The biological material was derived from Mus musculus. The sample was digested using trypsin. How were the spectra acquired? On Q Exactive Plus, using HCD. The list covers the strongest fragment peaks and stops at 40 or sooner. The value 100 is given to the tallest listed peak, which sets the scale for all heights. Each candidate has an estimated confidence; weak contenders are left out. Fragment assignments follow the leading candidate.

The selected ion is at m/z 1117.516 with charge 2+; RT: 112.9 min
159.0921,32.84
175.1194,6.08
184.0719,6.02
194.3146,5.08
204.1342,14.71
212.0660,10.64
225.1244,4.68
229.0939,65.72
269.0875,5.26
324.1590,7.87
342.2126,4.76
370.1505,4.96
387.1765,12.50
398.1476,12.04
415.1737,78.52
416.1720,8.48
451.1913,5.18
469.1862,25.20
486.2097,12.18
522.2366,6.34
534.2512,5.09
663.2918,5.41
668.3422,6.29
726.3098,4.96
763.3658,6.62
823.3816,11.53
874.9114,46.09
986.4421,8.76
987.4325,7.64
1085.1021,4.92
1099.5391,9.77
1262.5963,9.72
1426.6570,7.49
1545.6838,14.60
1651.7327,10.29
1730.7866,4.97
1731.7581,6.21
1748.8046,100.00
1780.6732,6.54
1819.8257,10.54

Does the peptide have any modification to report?
No modifications to list.

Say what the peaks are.
y2 (204.1342) | y5 (534.2512) | y8 (823.3816) | y9 (986.4421) | y10 (1099.5391) | y11 (1262.5963) | y14 (1651.7327) | y15 (1748.8046) | y15++ (874.9114) | y16 (1819.8257) | b2 (229.0939) | b3 (415.1737) | b4 (486.2097) | y15-H2O (1730.7866) | y15-NH3 (1731.7581) | b2-NH3 (212.0660) | b3-NH3 (398.1476) | b4-NH3 (469.1862) | b6-NH3 (663.2918) | a3 (387.1765) | internal PPEYYL (763.3658) | immonium W (159.0921)

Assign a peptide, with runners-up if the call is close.
1) NNWAPPEYYLYSTTSQDGK | 0.99

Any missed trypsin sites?
No missed cleavages.

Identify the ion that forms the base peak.
What appears at m/z 1748.8046 is y15, namely the last 15 residues (PPEYYLYSTTSQDGK), charge 1+.

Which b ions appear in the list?
b2, b3 and b4.